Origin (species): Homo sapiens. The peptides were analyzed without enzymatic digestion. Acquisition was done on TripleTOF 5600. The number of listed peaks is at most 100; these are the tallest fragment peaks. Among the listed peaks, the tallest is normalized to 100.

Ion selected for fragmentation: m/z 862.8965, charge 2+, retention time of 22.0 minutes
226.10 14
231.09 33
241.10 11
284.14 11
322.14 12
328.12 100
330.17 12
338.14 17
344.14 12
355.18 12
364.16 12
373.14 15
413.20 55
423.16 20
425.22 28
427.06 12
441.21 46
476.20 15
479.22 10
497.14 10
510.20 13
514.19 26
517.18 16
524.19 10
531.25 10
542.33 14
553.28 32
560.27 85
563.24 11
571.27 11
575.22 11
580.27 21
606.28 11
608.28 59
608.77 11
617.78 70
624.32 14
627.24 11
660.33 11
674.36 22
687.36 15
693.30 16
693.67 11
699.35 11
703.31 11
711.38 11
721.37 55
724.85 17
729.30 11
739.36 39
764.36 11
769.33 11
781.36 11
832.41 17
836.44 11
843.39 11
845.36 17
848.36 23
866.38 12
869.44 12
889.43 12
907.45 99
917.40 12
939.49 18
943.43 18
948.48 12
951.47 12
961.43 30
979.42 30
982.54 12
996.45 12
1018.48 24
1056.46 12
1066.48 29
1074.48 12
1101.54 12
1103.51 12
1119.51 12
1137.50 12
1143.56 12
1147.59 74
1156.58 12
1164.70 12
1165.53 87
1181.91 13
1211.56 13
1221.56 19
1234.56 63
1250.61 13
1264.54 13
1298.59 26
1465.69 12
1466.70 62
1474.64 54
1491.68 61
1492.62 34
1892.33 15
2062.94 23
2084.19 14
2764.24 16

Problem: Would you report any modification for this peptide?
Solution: Negative.

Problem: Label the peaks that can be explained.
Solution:
560.27  y5
996.45  y8 +HIW
1211.56  y11 +SGA
606.28  y11^2
1298.59  y12 +S
1466.70  y14 +PA
729.30  b8
866.38  b9 +H
979.42  b10 +I
1165.53  b11 +W
1492.62  b14 +PDD
330.17  y3-18
724.85  y14-18^2
338.14  b3-18
848.36  b9-18
961.43  b10-18
1474.64  b14-18
231.09  a2
344.14  DDI internal
514.19  WPDD internal

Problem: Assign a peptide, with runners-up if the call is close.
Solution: EEPASSGAHIWPDDIT
Match confidence: firm

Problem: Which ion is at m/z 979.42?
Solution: m/z 979.42 corresponds to b10, i.e. the first 10 residues (EEPASSGAHI), charge 1+.

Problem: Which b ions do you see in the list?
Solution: b8, b9, b10, b11 and b14.

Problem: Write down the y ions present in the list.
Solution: y5, y8, y11, y12 and y14.

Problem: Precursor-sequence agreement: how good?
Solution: The expected m/z is 862.8917, making the error +5.5 ppm.